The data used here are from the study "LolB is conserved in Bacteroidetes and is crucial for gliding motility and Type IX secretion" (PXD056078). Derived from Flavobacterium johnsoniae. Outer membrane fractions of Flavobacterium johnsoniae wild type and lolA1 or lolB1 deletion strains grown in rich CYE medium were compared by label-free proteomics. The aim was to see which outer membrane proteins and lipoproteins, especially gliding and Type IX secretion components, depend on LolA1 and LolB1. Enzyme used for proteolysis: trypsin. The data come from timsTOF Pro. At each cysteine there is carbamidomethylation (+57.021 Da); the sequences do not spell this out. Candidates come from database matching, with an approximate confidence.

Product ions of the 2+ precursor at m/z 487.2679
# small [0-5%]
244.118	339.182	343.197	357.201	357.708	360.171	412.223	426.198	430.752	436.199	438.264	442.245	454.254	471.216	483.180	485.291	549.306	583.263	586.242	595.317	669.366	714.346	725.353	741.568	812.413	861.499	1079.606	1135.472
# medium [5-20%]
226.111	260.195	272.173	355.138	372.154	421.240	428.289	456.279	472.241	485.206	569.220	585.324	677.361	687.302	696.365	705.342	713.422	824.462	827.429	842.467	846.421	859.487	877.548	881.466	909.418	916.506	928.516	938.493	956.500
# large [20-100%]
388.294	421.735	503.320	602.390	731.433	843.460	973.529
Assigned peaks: 260.195 [y2 +LK], 388.294 [y3 +K], 503.320 [y4 +D], 602.390 [y5 +V], 731.433 [y6 +E], 859.487 [y7 +Q], 916.506 [y8 +G], 372.154 [b4], 471.216 [b5 +V], 586.242 [b6 +D], 714.346 [b7 +K], 827.429 [b8 +L], 713.422 [y6-18], 357.708 [y6-17^2+], 842.467 [y7-17], 421.240 [y7-18^2+], 421.735 [y7-17^2+], 569.220 [b6-17], 973.529 [parent], 343.197 [internal VDK], 472.241 [internal EVDK]
Best match: GGQEVDKLK, very high, 99%
Mods: none | Elemental formula: C41H72N12O15 | Monoisotopic mass: 972.5240 Da | Error: -2.8 ppm | Matched intensity: 65% | Cleavages seen: 8 of 8 | Protein match: Small ribosomal subunit protein uS3 (rpsC, A5FMZ4) | Position in protein: 79-87 | Order not fixed by the main ion series: none